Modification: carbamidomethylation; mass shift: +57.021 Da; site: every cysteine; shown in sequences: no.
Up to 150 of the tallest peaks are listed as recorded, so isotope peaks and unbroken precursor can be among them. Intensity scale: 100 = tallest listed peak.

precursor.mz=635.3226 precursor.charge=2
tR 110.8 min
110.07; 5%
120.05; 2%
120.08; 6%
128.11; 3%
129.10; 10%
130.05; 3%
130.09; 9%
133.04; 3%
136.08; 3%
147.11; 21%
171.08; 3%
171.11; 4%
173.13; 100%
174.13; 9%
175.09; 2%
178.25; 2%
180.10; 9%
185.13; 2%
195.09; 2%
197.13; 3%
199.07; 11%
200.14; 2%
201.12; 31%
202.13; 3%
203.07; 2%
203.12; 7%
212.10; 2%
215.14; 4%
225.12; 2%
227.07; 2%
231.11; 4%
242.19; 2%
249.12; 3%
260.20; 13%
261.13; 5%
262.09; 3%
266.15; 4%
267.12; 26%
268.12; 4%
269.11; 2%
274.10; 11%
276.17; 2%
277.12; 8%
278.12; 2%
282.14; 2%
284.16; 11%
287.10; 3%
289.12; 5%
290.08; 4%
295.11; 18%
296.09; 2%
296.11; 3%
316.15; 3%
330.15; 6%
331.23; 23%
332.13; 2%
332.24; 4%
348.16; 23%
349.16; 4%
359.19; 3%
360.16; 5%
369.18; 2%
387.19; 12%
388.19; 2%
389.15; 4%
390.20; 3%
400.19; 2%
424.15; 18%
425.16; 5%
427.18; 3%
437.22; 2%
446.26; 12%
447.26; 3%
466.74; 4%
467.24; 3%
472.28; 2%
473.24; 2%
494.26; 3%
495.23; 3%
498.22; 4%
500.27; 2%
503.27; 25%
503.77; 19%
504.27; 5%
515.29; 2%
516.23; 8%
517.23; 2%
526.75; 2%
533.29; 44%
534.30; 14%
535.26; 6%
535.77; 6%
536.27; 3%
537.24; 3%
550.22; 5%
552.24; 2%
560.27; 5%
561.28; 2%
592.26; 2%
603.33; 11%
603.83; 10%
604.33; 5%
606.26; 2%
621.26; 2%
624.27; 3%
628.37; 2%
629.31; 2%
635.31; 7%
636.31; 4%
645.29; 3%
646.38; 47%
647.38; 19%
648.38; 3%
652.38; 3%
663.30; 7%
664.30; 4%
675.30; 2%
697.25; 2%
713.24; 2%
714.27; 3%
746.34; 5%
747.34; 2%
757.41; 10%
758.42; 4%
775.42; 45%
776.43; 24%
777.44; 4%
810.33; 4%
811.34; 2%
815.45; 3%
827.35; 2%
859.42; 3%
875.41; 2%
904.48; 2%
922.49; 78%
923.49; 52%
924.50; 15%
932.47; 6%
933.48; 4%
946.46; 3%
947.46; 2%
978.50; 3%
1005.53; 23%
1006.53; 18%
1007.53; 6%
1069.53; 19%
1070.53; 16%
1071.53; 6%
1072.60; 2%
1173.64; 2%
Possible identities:
1) SLM(ox)FEISDALK (confidence 99%)
Modifications: oxidation on M3
Molecular formula: C56H92N12O19S
Calculated mass: 1268.6322 Da
Matched intensity: 80%
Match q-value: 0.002
Protein: Target of Nesh-SH3 (ABI3BP, Q7Z7G0)
Protein's organism: Homo sapiens
Peptide ends: one end was not made by the enzyme
Residues the ladder does not order: S1-L2
Peak labels:
120.08  immonium F
129.10  y1-H2O
130.09  y1-NH3
147.11  y1
173.13  a2
174.13  a2 iso1
185.13  internal AL
201.12  b2
202.13  b2 iso1
203.07  internal SD
242.19  y2-H2O
249.12  internal FE-CO
260.20  y2
261.13  internal LM(ox)
267.12  internal M(ox)F-CO
268.12  internal M(ox)F-CO iso1
274.10  internal SDA
277.12  internal FE
278.12  internal FE iso1
284.16  b3-CH4SO
295.11  internal M(ox)F
296.11  internal M(ox)F iso1
316.15  internal ISD
330.15  b3-H2O
331.23  y3
332.24  y3 iso1
348.16  b3
349.16  b3 iso1
387.19  internal ISDA
388.19  internal ISDA iso1
390.20  internal FEI
424.15  internal M(ox)FE
425.16  internal M(ox)FE iso1
446.26  y4
447.26  y4 iso1
495.23  b4
503.27  y9-CH4SO²⁺
503.77  y9-CH4SO²⁺ iso1
504.27  y9-CH4SO²⁺ iso2
515.29  y5-H2O
526.75  y9-NH3²⁺
533.29  y5
534.30  y5 iso1
535.26  y9²⁺
535.77  y9²⁺ iso1
536.27  y9²⁺ iso2
537.24  internal LM(ox)FE
560.27  b5-CH4SO
561.28  b5-CH4SO iso1
603.33  precursor-CH4SO²⁺
603.83  precursor-CH4SO²⁺ iso1
604.33  precursor-CH4SO²⁺ iso2
606.26  b5-H2O
624.27  b5
628.37  y6-H2O
646.38  y6
647.38  y6 iso1
648.38  y6 iso2
757.41  y7-H2O
758.42  y7-H2O iso1
775.42  y7
776.43  y7 iso1
777.44  y7 iso2
875.41  b8-CH4SO
904.48  y8-H2O
922.49  y8
923.49  y8 iso1
924.50  y8 iso2
946.46  b9-CH4SO
947.46  b9-CH4SO iso1
1005.53  y9-CH4SO
1006.53  y9-CH4SO iso1
1007.53  y9-CH4SO iso2
1069.53  y9
1070.53  y9 iso1
1071.53  y9 iso2

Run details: The sample is from Homo sapiens. Conditions of this sample: material: intervertebral disc; extract: 4M guanidine hydrochloride extract, tryptic peptides; fraction: high pH reversed-phase fraction 2. For digestion, trypsin was used. The measurements used Orbitrap Fusion Lumos as the mass spectrometer and HCD for fragmentation.